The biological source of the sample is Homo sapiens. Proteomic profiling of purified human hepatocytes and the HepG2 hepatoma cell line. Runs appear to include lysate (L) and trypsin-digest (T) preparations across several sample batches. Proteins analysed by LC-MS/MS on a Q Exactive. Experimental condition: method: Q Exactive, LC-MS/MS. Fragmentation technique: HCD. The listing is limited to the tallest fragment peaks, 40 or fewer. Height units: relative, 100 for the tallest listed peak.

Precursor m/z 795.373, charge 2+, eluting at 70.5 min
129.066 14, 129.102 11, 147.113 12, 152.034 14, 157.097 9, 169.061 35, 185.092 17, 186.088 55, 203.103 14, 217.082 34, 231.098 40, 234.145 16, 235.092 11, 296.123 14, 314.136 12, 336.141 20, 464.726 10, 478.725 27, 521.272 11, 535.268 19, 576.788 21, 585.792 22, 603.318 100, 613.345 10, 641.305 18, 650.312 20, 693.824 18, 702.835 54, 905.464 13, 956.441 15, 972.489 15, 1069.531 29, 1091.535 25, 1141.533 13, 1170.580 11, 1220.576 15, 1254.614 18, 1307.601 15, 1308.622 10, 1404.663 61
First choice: GQPSEGESRNVLTES 0.99
Modifications: none; Elemental formula: C63H104N20O28; Cleavages seen: 8 of 14; Source protein: Glutamine amidotransferase-like class 1 domain-containing protein 3, mitochondrial (GATD3, P0DPI2); Protein's organism: Homo sapiens
Peak labels:
235.092	y2
336.141	y3
905.464	y8
1091.535	y10
1220.576	y11
1307.601	y12
1404.663	y13
702.835	y13++
186.088	b2
1141.533	b11
1254.614	b12
217.082	y2-H2O
693.824	y13-H2O++
169.061	b2-NH3
157.097	int. PS-CO
185.092	int. PS
203.103	int. TE-CO
231.098	int. TE
296.123	int. PSE-H2O
314.136	int. PSE